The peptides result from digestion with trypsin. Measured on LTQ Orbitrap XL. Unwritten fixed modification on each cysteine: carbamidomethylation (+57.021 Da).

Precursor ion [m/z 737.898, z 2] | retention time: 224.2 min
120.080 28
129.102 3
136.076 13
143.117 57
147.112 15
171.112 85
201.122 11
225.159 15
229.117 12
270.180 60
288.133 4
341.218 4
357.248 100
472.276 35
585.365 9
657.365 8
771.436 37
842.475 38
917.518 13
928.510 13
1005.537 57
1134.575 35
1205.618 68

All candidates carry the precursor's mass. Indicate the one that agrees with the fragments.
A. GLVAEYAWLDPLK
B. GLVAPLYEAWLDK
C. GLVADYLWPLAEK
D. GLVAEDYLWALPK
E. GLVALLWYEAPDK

The answer is GLVAEYAWLDPLK, option A. Count the b and y ions that match: 12 for A, 6 for B, 6 for C, 8 for D and 6 for E.

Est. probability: 0.99
Labelled peaks: y_1+ = 147.112; y_3+ = 357.248; y_4+ = 472.276; y_5+ = 585.365; y_6+ = 771.436; y_7+ = 842.475; y_8+ = 1005.537; y_9+ = 1134.575; y_10+ = 1205.618; b_2+ = 171.112; b_3+ = 270.180; b_4+ = 341.218; y_1-H2O+ = 129.102; a_2+ = 143.117; int LD-CO = 201.122; int LD = 229.117; imm(Y) = 136.076